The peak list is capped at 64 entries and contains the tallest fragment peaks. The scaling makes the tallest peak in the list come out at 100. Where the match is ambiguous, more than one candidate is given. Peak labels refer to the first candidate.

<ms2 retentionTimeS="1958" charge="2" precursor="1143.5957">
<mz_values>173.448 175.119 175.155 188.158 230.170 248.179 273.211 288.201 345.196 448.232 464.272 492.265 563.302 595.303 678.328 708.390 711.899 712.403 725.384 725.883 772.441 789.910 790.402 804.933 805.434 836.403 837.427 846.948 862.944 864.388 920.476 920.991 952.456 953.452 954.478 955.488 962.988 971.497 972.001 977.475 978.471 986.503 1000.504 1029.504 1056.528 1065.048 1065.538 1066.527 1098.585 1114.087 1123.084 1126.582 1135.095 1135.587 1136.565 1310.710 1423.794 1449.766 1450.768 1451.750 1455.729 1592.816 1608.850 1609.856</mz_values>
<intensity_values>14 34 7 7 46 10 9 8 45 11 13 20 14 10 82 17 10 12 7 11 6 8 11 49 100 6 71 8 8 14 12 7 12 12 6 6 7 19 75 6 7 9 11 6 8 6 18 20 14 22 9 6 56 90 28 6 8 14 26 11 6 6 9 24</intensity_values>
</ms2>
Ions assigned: 175.119 [y1] | 288.201 [y2] | 448.232 [y3] | 595.303 [y4] | 708.390 [y5] | 837.427 [y6] | 952.456 [y7] | 711.899 [y9++] | 1608.850 [y11] | 804.933 [y11++] | 971.497 [y14++] | 345.196 [b1] | 492.265 [b2] | 563.302 [b3] | 678.328 [b4] | 864.388 [b6] | 977.475 [b7] | 1449.766 [b9] | 725.384 [b9++] | 789.910 [b10++] | 1056.528 [b14++] | 962.988 [y14-NH3++] | 464.272 [a2] | 836.403 [a6] | 230.170 [whole tag] | 712.403 [y9++ isotope] | 725.883 [b9++ isotope] | 953.452 [y7 isotope] | 978.471 [b7 isotope]
Likeliest peptide: (tmt)-DFADGELK(tmt)DELFC(cam)IR
Chance of being right: 0.99
Modified residues: a TMT 6/10/11-plex tag on the N-terminus, a TMT 6/10/11-plex tag on K8 and carbamidomethylation on C13 | Mass error: +0.0 ppm | Intensity explained: 47% | Bonds covered: 13 of 14

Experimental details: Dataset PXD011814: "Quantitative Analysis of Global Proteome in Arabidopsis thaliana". Sample organism: Arabidopsis thaliana. Enzyme: trypsin. Instrument: Q Exactive, HCD.